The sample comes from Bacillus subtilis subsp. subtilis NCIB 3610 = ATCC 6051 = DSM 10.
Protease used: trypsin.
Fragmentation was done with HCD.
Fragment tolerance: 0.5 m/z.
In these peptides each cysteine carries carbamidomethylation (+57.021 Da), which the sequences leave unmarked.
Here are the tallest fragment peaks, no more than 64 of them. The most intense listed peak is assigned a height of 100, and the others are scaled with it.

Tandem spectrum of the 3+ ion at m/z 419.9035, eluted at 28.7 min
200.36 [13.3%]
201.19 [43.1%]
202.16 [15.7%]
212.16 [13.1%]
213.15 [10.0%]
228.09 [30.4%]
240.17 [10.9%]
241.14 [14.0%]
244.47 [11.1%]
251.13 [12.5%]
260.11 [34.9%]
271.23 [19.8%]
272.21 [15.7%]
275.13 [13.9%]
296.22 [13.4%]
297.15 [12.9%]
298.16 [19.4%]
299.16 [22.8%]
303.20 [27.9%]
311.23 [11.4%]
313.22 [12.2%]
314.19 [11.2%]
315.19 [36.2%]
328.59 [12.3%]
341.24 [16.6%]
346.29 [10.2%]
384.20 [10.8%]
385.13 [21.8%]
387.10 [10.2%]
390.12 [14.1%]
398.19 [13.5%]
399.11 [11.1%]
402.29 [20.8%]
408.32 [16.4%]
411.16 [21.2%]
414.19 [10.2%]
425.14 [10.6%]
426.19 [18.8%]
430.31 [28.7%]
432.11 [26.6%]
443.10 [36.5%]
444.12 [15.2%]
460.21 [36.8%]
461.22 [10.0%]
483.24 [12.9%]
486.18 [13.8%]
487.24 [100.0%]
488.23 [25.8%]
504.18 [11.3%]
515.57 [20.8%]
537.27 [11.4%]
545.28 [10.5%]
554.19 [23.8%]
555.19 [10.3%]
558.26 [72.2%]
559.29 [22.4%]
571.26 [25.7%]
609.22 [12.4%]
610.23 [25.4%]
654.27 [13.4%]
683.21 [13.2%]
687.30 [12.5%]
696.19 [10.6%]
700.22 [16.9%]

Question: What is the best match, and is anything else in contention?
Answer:
#1 KWQQEAGGLIK, probability 98%

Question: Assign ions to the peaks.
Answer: 260.11: y2+, 430.31: y4+, 487.24: y5+, 558.26: y6+, 687.30: y7+, 408.32: y8++, 315.19: b2+, 571.26: b4+, 700.22: b5+, 425.14: b3-H2O+, 554.19: b4-NH3+, 443.10: b8++ or b3+, 488.23: y5+ iso1, 555.19: b4-NH3+ iso1, 559.29: y6+ iso1

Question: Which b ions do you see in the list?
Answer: b2, b4 and b5.

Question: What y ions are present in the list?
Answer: y2, y4, y5, y6, y7 and y8.

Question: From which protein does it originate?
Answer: N-acetylglucosamine-6-phosphate deacetylase (nagA, O34450), residues 163 to 173.

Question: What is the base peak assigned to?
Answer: Ion: y5+. m/z: 487.24. Corresponds to the last 5 residues (GGLIK), charge 1+.